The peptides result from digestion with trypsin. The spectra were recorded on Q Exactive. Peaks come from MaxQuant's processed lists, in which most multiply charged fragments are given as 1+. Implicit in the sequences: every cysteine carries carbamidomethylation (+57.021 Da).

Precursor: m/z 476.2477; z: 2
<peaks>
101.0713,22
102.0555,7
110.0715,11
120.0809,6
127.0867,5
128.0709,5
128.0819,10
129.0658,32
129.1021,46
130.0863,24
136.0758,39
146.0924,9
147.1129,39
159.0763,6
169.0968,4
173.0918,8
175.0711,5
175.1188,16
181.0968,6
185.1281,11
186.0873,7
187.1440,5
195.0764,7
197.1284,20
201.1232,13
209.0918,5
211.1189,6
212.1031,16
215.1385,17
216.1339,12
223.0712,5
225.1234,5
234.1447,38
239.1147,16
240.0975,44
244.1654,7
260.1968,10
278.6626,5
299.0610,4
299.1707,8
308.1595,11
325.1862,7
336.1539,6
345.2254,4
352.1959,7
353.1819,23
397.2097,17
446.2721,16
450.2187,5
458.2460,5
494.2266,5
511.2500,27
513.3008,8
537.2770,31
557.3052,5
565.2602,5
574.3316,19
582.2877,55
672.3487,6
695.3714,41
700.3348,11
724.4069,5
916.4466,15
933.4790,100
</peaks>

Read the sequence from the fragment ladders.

Neutral mass 950.481 Da (precursor m/z 476.2477, 2+).

Stepping through the y ions from the C-terminus, beginning from water plus a proton (19.018):
y1 147.1129: +128.0951 = K
y2 234.1447: +87.0318 = S
y3 397.2097: +163.0650 = Y
y4 511.2500: +114.0403 = N
y5 582.2877: +71.0377 = A
y6 695.3714: +113.0837 = L/I
Gap between the last y ion and the whole peptide (MH+): 256.12 = a gap consistent with Q + Q

Together the steps give [256.12]LANYSK, with each open stretch written as its mass. I and L are not distinguished.

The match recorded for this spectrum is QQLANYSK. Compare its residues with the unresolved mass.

QQ weighs 256.117, for the gap of 256.12.
The whole peptide comes to 950.482 Da, against 950.481 measured.

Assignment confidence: 0.99
Fragment assignments: 101.0713 -> a1+, 129.1021 -> y1-H2O+, 130.0863 -> y1-NH3+, 136.0758 -> immonium Y, 147.1129 -> y1+, 185.1281 -> internal LA, 186.0873 -> internal AN, 216.1339 -> y2-H2O+, 234.1447 -> y2+, 239.1147 -> b2-H2O+, 240.0975 -> b2-NH3+, 299.1707 -> internal LAN, 352.1959 -> b3-H2O+, 353.1819 -> b3-NH3+, 397.2097 -> y3+, 494.2266 -> y4-NH3+, 511.2500 -> y4+, 537.2770 -> b5-H2O+, 565.2602 -> y5-NH3+, 582.2877 -> y5+, 695.3714 -> y6+, 700.3348 -> b6-H2O+